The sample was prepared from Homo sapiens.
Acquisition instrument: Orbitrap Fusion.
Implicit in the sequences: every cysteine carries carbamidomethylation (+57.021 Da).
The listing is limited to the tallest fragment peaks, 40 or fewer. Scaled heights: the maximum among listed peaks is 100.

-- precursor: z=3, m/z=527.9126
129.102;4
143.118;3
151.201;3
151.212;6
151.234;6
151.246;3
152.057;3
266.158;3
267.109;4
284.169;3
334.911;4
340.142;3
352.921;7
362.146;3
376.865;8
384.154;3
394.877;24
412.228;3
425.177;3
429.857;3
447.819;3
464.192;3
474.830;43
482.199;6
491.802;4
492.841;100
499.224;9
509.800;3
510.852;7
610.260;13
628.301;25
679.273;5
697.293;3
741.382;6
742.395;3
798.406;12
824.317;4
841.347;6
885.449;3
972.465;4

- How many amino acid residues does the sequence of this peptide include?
  Peptide length = 15 residues.

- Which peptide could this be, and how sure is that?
  HEGTGQSSGITDQEK[+8.0142] (confidence 99%)

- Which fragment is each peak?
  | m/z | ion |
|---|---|
| 284.169 | y2 |
| 412.228 | y3 |
| 628.301 | y5 |
| 741.382 | y6 |
| 798.406 | y7 |
| 885.449 | y8 |
| 972.465 | y9 |
| 267.109 | b2 |
| 425.177 | b4 |
| 482.199 | b5 |
| 610.260 | b6 |
| 697.293 | b7 |
| 841.347 | b9 |
| 266.158 | y2-H2O |
| 464.192 | b5-H2O |
| 679.273 | b7-H2O |
| 340.142 | b7-H2O++ |
| 384.154 | b8-NH3++ |
| 824.317 | b9-NH3 |
| 742.395 | y6 isotope |

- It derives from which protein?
  CCR4-NOT transcription complex subunit 10 (CNOT10, Q9H9A5), residues 14 to 28.

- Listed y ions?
  y2, y3, y5, y6, y7, y8 and y9.

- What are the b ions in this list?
  b2, b4, b5, b6, b7 and b9.

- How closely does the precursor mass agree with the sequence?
  Theoretical m/z = 527.9125, thus error = +0.1 ppm.